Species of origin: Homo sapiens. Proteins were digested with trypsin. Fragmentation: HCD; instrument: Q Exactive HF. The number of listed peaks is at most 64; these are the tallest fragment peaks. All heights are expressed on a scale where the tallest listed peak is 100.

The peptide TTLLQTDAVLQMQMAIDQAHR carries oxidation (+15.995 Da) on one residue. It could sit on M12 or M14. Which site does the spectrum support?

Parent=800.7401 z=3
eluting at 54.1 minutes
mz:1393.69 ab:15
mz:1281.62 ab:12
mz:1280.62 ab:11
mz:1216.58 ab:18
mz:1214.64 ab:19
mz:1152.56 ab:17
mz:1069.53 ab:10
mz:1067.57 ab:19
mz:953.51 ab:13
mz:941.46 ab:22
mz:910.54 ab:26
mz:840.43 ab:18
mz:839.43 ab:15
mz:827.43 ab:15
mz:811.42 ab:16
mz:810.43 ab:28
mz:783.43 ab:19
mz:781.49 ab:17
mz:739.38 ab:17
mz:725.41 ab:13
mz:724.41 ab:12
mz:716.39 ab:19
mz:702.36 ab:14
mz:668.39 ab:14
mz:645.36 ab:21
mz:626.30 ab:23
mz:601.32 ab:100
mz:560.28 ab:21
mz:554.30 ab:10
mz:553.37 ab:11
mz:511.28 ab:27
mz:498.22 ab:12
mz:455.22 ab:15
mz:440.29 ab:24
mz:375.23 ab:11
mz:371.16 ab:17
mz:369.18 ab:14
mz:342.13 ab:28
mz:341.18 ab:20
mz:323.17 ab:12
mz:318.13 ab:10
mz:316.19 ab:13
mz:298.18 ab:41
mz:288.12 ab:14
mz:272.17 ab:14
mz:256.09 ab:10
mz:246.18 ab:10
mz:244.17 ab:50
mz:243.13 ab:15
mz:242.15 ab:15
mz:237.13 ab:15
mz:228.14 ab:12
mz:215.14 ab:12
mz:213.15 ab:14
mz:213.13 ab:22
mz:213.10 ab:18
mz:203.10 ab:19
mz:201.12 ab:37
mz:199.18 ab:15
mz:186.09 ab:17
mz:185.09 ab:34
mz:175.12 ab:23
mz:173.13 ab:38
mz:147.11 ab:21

Ion evidence (y8 at 941.46 and y9 at 1069.53) fits M12, not M14. Site assignment: M12 (TTLLQTDAVLQM(ox)QMAIDQAHR).

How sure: 0.99
What each peak is: y1 175.12, y4 511.28, y5 626.30, y6 739.38, y7 810.43, y8 941.46, y9 1069.53, y10 1216.58, b2 203.10, b3 316.19, y10-CH4SO 1152.56, y11-CH4SO 1280.62, b2-H2O 185.09, b3-H2O 298.18, b8-NH3 827.43, int. TDA 288.12, y11-CH4SO M+1 1281.62